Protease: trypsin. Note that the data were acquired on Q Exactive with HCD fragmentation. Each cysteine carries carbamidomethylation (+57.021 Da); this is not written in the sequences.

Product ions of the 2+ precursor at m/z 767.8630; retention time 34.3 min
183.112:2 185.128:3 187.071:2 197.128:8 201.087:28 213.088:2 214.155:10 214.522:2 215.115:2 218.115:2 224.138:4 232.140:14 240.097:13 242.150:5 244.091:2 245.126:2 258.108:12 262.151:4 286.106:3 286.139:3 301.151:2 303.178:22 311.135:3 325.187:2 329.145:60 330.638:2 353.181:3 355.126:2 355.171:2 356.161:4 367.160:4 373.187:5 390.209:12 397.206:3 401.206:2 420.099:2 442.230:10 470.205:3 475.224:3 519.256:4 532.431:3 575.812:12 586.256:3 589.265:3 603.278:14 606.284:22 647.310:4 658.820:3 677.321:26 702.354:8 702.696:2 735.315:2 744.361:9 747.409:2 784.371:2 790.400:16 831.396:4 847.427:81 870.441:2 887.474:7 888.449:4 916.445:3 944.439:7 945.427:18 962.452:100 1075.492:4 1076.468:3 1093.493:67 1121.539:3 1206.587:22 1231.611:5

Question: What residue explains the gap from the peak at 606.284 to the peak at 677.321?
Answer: The gap is 71.037, which matches alanine (A), residue mass 71.037.

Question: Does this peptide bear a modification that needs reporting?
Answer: Yes, the following: deamidation on N6.

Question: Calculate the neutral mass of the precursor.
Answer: 1533.711 Da [(m/z − 1.00728) × 2].

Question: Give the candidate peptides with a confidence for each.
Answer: {"AEQLMN(deam)GLASEQSR": "confident"}

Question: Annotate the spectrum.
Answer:
mz,ion
962.452,y9
847.427,y8
1093.493,y10
329.145,b3
201.087,b2
677.321,y6
606.284,y5
1206.587,y11
945.427,y9-17
790.400,y7
240.097,internal-EQ-18
390.209,y3
258.108,internal-EQ
214.155,internal-QL-28
442.230,b4
944.439,y9-18
373.187,y3-17
242.150,internal-QL
262.151,y2
1075.492,y10-18
519.256,y4
1076.468,y10-17
311.135,b3-18
185.128,internal-LA
658.820,y12-18^2
286.139,internal-N(deam)GL
301.151,a3
401.206,internal-LASE
245.126,y2-17

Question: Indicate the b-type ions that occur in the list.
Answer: b2, b3 and b4.

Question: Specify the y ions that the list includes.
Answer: y2, y3, y4, y5, y6, y7, y8, y9, y10 and y11.